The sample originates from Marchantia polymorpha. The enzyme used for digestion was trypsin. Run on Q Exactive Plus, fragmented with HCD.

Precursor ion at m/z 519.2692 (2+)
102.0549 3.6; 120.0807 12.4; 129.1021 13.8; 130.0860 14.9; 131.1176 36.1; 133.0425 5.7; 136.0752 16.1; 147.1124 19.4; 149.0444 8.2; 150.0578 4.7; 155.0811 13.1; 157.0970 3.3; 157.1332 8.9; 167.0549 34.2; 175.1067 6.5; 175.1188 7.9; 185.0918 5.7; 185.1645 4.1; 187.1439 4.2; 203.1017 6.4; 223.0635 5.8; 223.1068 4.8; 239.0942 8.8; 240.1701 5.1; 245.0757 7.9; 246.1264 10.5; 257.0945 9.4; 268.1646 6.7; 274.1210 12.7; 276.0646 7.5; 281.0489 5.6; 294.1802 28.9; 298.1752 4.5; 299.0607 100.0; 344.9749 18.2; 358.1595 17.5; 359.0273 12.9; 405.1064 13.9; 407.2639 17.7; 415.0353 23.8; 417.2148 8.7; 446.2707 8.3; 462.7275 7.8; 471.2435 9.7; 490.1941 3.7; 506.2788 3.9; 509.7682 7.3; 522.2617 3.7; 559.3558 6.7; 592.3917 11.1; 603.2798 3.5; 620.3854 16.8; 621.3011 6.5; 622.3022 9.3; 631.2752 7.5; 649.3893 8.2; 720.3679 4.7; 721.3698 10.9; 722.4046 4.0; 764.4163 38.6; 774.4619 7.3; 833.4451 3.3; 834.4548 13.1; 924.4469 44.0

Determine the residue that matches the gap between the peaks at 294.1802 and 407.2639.
The spacing of 113.0837 matches leucine or isoleucine (L/I), whose residue mass is 113.0841.

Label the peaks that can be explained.
147.11: y1 +K; 294.18: y2 +F; 407.26: y3 +L; 649.39: y5 +EI; 764.42: y6 +D; 924.45: y7 +C(+57.02); 462.73: y7++; 274.12: b2 +LC(+57.02); 631.28: b5 +DEI; 129.10: y1-H2O; 130.09: y1-NH3; 246.13: a2; 603.28: a5; 358.16: int(DEI); 405.11: int(C(+57.02)DE); 471.24: int(DEIL); 102.05: E immonium; 120.08: F immonium; 133.04: C(cam) immonium

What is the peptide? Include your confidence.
{"LC(+57.02)DEILFK": "very strong"}

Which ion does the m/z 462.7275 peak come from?
m/z 462.7275 corresponds to y7++, i.e. the last 7 residues (CDEILFK), charge 2+.

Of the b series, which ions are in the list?
b2 and b5.

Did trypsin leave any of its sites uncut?
No missed sites.

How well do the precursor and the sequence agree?
theoretical_mz=519.2704; error=-2.4 ppm.